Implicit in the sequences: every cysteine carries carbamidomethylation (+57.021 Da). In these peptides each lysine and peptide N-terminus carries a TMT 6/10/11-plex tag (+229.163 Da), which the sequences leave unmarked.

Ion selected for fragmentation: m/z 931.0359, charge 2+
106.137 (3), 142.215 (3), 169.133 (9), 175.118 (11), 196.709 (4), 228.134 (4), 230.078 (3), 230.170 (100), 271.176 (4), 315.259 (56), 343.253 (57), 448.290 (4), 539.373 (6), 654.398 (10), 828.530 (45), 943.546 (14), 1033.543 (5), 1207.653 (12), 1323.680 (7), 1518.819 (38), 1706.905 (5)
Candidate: IPVDTYN(deam)NILTVLR [strong, 90%]
Modifications: deamidation on N7; Elemental formula: C82[13C]4H142N19[15N]O25; Calculated monoisotopic mass: 1860.0560 Da; Mass error: +0.7 ppm; Intensity explained: 91%; Bond coverage: 6 of 13; Precursor neutral mass: 1860.057 Da
Peak assignments: {"y1+": 175.118, "internal NI": 228.134, "internal N(deam)N": 230.078, "whole tag": 230.170, "y2-NH3+": 271.176, "a1+": 315.259, "b1+": 343.253, "b3+": 539.373, "b4+": 654.398, "y7+": 828.530, "y8+": 943.546, "b7+": 1033.543, "y10+": 1207.653, "y13+": 1518.819}

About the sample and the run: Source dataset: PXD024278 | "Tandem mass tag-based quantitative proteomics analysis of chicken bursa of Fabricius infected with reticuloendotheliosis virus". Species sampled: Gallus gallus. Sample conditions: strain: specific-pathogen-free chicken; material: bursa of Fabricius; fraction: 8. Proteins were subjected to digestion with trypsin. Instrument = Q Exactive Plus; fragmentation = HCD.